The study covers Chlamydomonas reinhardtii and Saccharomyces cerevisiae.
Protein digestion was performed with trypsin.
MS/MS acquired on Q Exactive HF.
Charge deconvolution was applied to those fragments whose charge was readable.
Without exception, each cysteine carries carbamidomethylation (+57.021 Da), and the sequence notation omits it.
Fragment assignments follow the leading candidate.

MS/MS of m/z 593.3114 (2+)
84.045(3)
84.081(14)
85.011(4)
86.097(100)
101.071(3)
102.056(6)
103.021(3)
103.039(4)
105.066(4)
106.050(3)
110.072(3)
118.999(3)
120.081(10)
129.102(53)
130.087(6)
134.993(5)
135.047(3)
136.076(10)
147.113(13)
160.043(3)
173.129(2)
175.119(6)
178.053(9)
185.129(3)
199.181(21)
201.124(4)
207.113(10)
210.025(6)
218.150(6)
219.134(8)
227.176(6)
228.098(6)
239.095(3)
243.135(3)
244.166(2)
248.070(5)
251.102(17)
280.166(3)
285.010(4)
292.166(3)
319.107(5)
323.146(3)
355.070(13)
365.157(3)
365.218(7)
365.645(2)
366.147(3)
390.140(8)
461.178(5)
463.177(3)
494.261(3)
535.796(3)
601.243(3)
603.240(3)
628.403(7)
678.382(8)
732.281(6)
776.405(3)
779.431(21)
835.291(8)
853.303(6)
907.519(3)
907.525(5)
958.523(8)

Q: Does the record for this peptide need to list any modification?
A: None to report.

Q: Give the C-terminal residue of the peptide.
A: Lysine (K)

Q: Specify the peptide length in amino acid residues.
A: The peptide is 10 residues long.

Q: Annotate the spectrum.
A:
- 147.113: y1 +K
- 218.150: y2 +A
- 365.218: y3 +F
- 494.261: y4 +E
- 678.382: y6 +AL
- 779.431: y7 +T
- 907.525: y8 +K
- 535.796: y9++ +Y
- 129.102: y1-H2O
- 130.087: y1-NH3
- 201.124: y2-NH3
- 251.102: a2
- 185.129: int AL
- 243.135: int LE
- 292.166: int YK
- 84.045: Imm-E-H2O
- 84.081: Imm-K-NH3
- 86.097: Imm-L/I
- 102.056: Imm-E
- 120.081: Imm-F
- 136.076: Imm-Y

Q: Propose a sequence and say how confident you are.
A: DYKTALEFAK
Probability correct: 99%